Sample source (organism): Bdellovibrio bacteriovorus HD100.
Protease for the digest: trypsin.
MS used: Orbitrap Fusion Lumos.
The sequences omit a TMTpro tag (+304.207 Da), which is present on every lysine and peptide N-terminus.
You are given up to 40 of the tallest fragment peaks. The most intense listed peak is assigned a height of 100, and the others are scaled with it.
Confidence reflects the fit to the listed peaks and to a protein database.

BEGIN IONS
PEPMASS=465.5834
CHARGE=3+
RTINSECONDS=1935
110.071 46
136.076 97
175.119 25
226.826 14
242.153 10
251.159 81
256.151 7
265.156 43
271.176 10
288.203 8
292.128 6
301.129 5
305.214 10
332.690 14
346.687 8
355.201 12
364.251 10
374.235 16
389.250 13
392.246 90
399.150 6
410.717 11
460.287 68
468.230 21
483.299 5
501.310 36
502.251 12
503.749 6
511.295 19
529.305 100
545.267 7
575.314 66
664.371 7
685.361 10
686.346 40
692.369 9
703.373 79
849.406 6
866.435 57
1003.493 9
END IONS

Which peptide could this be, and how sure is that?
1. SHYQDATLR, secure

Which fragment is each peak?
{"b2": 529.305, "Imm-Y": 136.076, "b1": 392.246, "y6": 703.373, "y4": 460.287, "y5": 575.314, "y7": 866.435, "Imm-H": 110.071, "b2^2+": 265.156, "y6-NH3": 686.346, "a2": 501.310, "y1": 175.119, "b5^2+": 468.230, "b2-H2O": 511.295, "y3": 389.250, "y8^2+": 502.251, "b4^2+": 410.717, "y2-NH3": 271.176, "a1": 364.251, "tag ion": 305.214, "y6-H2O": 685.361, "b3": 692.369, "y8": 1003.493, "y2": 288.203, "b3^2+": 346.687, "a3": 664.371, "b2-H2O^2+": 256.151, "b7-H2O^2+": 545.267, "y7-NH3": 849.406, "YQ internal": 292.128, "b6^2+": 503.749, "HY internal": 301.129}

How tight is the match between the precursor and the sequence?
Error in ppm: +0.6 (calculated m/z 465.5831).